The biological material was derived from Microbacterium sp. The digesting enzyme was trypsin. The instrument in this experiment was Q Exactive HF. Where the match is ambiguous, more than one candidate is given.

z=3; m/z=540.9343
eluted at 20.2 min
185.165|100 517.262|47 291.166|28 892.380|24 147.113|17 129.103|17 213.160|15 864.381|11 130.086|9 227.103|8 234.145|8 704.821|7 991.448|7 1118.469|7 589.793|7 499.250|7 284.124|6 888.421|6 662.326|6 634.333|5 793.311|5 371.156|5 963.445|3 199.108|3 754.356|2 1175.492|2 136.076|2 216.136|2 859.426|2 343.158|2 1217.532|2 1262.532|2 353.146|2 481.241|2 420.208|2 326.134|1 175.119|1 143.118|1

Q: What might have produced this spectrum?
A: LVDDYRGEGVPEGSK
Est. probability: 99%
Other possibilities: none close

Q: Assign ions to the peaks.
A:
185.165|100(a2) 517.262|47(y5) 291.166|28(y3) 892.380|24(?) 147.113|17(y1) 129.103|17(y1-H2O) 213.160|15(b2) 864.381|11(?) 130.086|9(y1-NH3) 227.103|8(int. PE) 234.145|8(y2) 704.821|7(y13^2+) 991.448|7(?) 1118.469|7(?) 589.793|7(y11^2+) 499.250|7(y5-H2O) 284.124|6(int. PEG) 888.421|6(?) 662.326|6(?) 634.333|5(?) 793.311|5(?) 371.156|5(int. PEGS) 963.445|3(?) 199.108|3(int. PE-CO) 754.356|2(y14^2+) 1175.492|2(?) 136.076|2(imm Y) 216.136|2(y2-H2O) 859.426|2(?) 343.158|2(?) 1217.532|2(?) 1262.532|2(?) 353.146|2(?) 481.241|2(?) 420.208|2(y4) 326.134|1(?) 175.119|1(?) 143.118|1(?)

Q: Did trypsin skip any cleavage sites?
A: missed=1; after R6.